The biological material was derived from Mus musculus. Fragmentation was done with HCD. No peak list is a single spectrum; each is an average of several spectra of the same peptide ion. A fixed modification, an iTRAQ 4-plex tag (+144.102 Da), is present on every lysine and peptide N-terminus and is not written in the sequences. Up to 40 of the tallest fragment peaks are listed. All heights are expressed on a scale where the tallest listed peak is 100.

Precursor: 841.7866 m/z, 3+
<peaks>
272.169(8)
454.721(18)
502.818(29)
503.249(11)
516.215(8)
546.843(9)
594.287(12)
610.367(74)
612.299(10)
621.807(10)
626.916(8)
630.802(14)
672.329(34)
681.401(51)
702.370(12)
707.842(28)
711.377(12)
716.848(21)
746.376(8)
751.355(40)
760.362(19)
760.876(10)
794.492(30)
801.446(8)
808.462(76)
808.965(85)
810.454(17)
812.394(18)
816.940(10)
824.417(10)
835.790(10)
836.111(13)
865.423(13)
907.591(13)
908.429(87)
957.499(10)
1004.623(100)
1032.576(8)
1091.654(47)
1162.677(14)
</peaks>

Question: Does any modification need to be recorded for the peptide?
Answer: Yep: phosphorylation on S3.

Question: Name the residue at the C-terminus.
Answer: Arginine, written R.

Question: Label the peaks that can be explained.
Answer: 272.169 (y2); 610.367 (y5); 681.401 (y6); 794.492 (y7); 907.591 (y8); 1004.623 (y9); 502.818 (y9(2+)); 1091.654 (y10); 1162.677 (y11); 808.462 (y16(2+)); 908.429 (b6); 454.721 (b6(2+)); 503.249 (b7(2+)); 630.802 (b10(2+)); 716.848 (b12(2+)); 760.362 (b13(2+)); 865.423 (b15(2+)); 957.499 (b17(2+)); 810.454 (b6-H3PO4); 621.807 (b10-H2O(2+)); 672.329 (b11-H2O(2+)); 707.842 (b12-H2O(2+)); 711.377 (b13-H3PO4(2+)); 751.355 (b13-H2O(2+)); 835.790 (parent-H2O(3+)); 836.111 (parent-NH3(3+)); 760.876 (b13(2+) 13C); 808.965 (y16(2+) 13C)

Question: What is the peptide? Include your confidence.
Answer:
  TRS[+79.9663]EPLPPSATASPLLAPLQPR, fairly high, 85%
  T[+79.9663]RSEPLPPSATASPLLAPLQPR, very low, 15%
These differ only in where the modification sits.

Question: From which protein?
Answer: Histone deacetylase 7 (Hdac7, Q8C2B3), residues 342 to 363.

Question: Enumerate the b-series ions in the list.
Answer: b6, b7, b10, b12, b13, b15 and b17.